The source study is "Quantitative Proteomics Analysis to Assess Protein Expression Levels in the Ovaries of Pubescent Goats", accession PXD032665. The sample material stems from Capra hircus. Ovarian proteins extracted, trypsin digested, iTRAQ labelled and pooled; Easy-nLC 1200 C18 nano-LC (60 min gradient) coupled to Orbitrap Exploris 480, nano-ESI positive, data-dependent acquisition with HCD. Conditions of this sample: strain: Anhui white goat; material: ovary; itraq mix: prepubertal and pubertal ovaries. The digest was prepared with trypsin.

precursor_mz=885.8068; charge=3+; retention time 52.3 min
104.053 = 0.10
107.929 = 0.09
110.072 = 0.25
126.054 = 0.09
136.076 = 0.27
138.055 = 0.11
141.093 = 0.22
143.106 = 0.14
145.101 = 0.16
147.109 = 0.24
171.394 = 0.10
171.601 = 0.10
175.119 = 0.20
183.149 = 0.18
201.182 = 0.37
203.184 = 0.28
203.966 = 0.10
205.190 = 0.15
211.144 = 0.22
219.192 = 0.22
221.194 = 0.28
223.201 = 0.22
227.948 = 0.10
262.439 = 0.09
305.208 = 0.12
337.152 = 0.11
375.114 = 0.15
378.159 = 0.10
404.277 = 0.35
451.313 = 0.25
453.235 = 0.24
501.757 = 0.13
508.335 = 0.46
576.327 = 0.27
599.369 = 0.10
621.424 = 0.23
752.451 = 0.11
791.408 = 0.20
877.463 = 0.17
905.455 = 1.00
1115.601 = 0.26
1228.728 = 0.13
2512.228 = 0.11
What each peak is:
451.313 → y1 +K(itraq8)
508.335 → y2 +G
621.424 → y3 +I
752.451 → y4 +M
404.277 → b1 +(itraq8)-V
576.327 → b3 +GD
791.408 → b5 +SQ
905.455 → b6 +N
1115.601 → b8 +PL
877.463 → a6
375.114 → internal-SDGD
104.053 → imm. M
305.208 → intact tag
Leading candidate: (itraq8)-VGDSQNPLLSDGDLSTMIGK(itraq8) (probable)
PTMs: an iTRAQ 8-plex tag on the N-terminus and an iTRAQ 8-plex tag on K20; Molecular formula: C99[13C]14H191N29[15N]2O39S; Precursor error: -2.3 ppm; Share of listed intensity explained: 42%; Cleavages seen: 9 of 19; Order not fixed by the main ion series: G2-D3, S4-Q5, P7-L8, L9-T16